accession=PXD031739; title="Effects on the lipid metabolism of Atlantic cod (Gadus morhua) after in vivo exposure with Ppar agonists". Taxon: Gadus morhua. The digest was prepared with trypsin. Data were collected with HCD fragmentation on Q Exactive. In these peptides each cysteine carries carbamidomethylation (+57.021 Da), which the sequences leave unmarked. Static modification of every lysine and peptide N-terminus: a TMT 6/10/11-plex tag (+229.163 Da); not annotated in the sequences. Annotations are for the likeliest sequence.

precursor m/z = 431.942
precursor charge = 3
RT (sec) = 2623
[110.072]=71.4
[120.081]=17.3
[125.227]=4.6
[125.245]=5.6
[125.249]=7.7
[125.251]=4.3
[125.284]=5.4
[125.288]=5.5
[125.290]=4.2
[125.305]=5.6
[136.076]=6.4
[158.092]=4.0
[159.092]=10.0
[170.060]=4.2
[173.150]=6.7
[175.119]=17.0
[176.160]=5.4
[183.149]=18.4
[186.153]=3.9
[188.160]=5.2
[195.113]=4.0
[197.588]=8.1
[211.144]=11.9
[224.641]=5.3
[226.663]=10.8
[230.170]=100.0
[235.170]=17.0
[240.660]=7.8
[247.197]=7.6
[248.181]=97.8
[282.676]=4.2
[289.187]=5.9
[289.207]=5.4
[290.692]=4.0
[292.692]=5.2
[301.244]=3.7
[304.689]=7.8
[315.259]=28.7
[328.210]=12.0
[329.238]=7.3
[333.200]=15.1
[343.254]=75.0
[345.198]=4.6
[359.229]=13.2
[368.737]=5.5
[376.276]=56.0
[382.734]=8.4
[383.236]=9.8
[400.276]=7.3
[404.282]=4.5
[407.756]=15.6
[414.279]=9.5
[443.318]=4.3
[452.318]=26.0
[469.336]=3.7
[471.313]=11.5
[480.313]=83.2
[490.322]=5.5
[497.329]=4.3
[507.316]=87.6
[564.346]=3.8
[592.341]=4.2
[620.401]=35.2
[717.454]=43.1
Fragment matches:
* 376.28 = y1
* 507.32 = y2
* 620.40 = y3
* 717.45 = y4
* 359.23 = y4 2+
* 407.76 = y5 2+
* 343.25 = b1
* 480.31 = b2
* 240.66 = b2 2+
* 289.19 = b3 2+
* 315.26 = a1
* 452.32 = a2
* 183.15 = internal PL-CO
* 195.11 = internal PP
* 211.14 = internal PL
* 110.07 = Imm-H
* 230.17 = tag ion
Possible identities:
  LHPPLMK	99%
Elemental formula: C55[13C]8H106N12[15N]2O12S; Explained intensity: 62%; Source protein: Tumor protein p53-inducible protein 11 (tp53i11, A0A8C4ZCV7); Location: 5-11; Protein's organism: Gadus morhua; Neutral mass: 1292.804 Da